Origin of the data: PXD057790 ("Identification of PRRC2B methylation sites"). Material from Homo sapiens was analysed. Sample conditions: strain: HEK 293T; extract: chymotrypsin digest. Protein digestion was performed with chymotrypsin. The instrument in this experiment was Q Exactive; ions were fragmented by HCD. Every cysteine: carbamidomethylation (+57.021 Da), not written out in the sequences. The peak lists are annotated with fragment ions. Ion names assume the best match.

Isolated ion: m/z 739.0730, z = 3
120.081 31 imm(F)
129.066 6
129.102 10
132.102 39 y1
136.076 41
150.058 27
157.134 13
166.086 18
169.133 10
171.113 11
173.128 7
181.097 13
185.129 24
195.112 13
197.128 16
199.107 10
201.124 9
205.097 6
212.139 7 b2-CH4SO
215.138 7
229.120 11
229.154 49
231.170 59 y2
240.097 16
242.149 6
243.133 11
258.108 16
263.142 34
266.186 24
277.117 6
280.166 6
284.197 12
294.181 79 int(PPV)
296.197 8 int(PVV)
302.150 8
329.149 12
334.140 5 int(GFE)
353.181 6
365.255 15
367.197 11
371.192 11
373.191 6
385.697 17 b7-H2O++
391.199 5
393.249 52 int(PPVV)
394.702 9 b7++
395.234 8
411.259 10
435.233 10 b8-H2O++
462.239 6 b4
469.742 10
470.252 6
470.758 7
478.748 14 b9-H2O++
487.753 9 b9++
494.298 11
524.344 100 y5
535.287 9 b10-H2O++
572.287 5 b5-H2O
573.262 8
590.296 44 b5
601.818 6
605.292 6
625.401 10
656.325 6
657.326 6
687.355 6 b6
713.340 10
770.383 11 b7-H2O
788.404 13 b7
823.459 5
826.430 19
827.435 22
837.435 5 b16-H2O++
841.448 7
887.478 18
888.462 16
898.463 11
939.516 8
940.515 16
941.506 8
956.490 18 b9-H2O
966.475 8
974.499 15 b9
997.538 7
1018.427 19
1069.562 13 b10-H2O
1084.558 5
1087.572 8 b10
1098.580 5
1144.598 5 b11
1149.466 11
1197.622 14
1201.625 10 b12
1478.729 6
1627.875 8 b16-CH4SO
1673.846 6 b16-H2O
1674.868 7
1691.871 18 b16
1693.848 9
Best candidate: KM[+15.9949]SVQPTVSLGGFEITPPVVL
P(correct): 99%
Competing matches: none
Mods: oxidation on M2
Theoretical neutral mass: 2214.1970 Da
Mass error: +0.1 ppm
Share of listed intensity explained: 44%
Protein match: Nucleophosmin (NPM1, P06748)
Position in protein: 80-100
Neutral mass: 2214.197 Da